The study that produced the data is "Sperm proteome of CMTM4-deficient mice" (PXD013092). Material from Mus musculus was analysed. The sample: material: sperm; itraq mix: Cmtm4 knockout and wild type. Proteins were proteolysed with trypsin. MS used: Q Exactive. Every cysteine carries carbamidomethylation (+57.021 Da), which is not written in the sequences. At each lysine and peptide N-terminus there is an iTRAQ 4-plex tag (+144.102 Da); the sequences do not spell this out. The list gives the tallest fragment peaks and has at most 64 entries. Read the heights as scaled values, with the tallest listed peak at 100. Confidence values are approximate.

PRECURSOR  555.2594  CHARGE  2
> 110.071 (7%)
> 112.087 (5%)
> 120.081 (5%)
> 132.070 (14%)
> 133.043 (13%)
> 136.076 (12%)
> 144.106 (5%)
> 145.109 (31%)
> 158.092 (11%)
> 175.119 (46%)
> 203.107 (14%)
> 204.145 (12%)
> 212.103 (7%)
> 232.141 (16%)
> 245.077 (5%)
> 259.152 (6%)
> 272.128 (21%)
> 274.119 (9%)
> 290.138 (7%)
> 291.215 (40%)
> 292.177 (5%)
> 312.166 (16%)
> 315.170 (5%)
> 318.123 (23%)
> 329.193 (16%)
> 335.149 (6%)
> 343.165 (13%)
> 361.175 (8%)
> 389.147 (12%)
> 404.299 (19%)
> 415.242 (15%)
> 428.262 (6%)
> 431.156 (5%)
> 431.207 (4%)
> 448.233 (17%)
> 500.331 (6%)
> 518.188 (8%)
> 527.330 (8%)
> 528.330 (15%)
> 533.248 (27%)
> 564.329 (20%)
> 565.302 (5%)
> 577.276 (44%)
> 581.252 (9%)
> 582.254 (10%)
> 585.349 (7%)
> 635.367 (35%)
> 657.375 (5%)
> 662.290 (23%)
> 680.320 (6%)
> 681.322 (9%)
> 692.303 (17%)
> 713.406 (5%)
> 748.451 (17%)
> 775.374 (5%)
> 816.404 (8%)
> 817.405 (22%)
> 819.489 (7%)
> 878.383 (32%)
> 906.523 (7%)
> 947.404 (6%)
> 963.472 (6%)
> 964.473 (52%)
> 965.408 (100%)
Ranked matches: {"SWDEICR": "99%"}
Calculated mass: 1108.5093 Da | Precursor mass error: -4.6 ppm | Matched intensity: 35% | Bonds covered: 6 of 6 | Order not shown by the fragments: none
Identified fragments: 175.119 [y1]; 335.149 [y2]; 448.233 [y3]; 577.276 [y4]; 692.303 [y5]; 878.383 [y6]; 232.141 [b1]; 533.248 [b3]; 662.290 [b4]; 775.374 [b5]; 158.092 [y1-17]; 318.123 [y2-17]; 431.207 [y3-17]; 204.145 [a1]; 431.156 [internal-WDE]; 518.188 [internal-DEIC]; 112.087 [Imm-R-17]; 133.043 [Imm-C(cam)]; 145.109 [tag ion]